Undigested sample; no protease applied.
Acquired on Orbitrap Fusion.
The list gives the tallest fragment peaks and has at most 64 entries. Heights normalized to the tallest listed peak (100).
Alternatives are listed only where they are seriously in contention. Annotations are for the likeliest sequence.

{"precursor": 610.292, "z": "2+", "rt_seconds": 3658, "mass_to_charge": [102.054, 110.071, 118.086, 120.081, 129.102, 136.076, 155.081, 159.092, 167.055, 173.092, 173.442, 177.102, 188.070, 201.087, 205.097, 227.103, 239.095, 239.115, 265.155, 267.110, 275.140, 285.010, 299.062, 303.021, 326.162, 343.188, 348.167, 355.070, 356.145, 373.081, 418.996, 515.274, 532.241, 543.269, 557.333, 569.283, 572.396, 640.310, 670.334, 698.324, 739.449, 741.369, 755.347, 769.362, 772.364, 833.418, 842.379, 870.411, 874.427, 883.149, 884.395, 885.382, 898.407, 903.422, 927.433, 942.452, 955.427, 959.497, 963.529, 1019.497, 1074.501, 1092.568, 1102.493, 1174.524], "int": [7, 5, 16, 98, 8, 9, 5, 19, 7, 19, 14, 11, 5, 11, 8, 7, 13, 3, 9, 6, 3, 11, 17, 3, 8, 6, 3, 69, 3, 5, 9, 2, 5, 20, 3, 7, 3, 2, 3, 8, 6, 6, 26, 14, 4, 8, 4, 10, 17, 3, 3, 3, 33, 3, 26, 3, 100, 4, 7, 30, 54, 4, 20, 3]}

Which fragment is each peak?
{"118.086": "y1", "265.155": "y2", "833.418": "y7", "1019.497": "y8", "201.087": "b2", "543.269": "b4", "769.362": "b6", "898.407": "b7", "955.427": "b8", "1102.493": "b9", "173.092": "a2", "515.274": "a4", "741.369": "a6", "870.411": "a7", "927.433": "a8", "1074.501": "a9", "177.102": "GF-CO internal", "205.097": "GF internal", "227.103": "PE internal", "343.188": "WR internal", "356.145": "PEE internal", "569.283": "EWRP internal", "120.081": "F immonium", "159.092": "W immonium"}

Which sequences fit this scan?
  AEWRPEEGFV	99%

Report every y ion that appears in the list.
y1, y2, y7 and y8.

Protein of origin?
tRNA-splicing endonuclease subunit Sen54 (TSEN54, Q7Z6J9), residues 80 to 89.

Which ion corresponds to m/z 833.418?
The ion y7 gives the peak at m/z 833.418; it corresponds to the last 7 residues (RPEEGFV), charge 1+.